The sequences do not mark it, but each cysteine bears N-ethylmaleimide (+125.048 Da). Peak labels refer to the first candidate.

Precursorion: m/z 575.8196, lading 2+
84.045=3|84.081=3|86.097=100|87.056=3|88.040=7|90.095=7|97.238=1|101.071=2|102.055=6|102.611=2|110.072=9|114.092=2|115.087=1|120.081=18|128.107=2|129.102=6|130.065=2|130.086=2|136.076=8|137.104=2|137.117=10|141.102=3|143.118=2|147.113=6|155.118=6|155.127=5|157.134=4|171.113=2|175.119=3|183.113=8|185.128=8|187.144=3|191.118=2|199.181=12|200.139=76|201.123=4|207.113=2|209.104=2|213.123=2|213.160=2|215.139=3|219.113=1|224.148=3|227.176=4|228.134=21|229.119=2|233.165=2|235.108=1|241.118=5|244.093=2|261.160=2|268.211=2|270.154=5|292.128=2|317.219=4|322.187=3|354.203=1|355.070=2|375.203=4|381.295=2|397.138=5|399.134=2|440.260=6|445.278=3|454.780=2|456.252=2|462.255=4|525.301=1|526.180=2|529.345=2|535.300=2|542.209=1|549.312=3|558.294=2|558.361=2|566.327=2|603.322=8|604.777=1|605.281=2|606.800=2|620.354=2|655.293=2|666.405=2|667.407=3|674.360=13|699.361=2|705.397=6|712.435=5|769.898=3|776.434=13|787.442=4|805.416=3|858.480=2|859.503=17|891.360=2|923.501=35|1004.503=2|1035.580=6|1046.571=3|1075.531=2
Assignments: 84.05 [imm. Q-NH3]; 84.08 [imm. K-NH3]; 86.10 [imm. L/I]; 87.06 [a1]; 101.07 [imm. Q]; 120.08 [imm. F]; 129.10 [y1-H2O]; 130.09 [y1-NH3]; 143.12 [internal-GI-CO]; 147.11 [y1]; 171.11 [internal-GI]; 191.12 [internal-FA-CO]; 200.14 [a2]; 219.11 [internal-FA]; 228.13 [b2]; 233.17 [internal-IF-CO]; 261.16 [internal-IF]; 317.22 [y3]; 375.20 [b3]; 445.28 [y4]; 462.26 [y8^2+]; 558.36 [y5]; 705.40 [y6]; 712.44 [y7-CH4SO]; 776.43 [y7]; 859.50 [y8-CH4SO]; 923.50 [y8]
Rank 1: NIFAM[+15.9949]LQGIK (prob. 99%)
Modified residues: oxidation on M5
Formula: C52H87N13O14S
Calculated monoisotopic mass: 1149.6216 Da
Intensity explained: 58%
Source protein: Hyrax (hyx, Q9VHI1)
Residues: 248-257
Precursor neutral mass: 1149.625 Da
Order not shown by the fragments: N1-I2, G8-I9

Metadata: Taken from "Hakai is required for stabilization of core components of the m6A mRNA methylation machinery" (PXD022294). The specimen is from Drosophila melanogaster. Sample conditions: strain: S2R+; material: cells; silac mix: Hakai knockdown (heavy) vs lacZ control knockdown (light), forward. Digestion: trypsin. Note that the data were acquired on Q Exactive Plus with HCD fragmentation.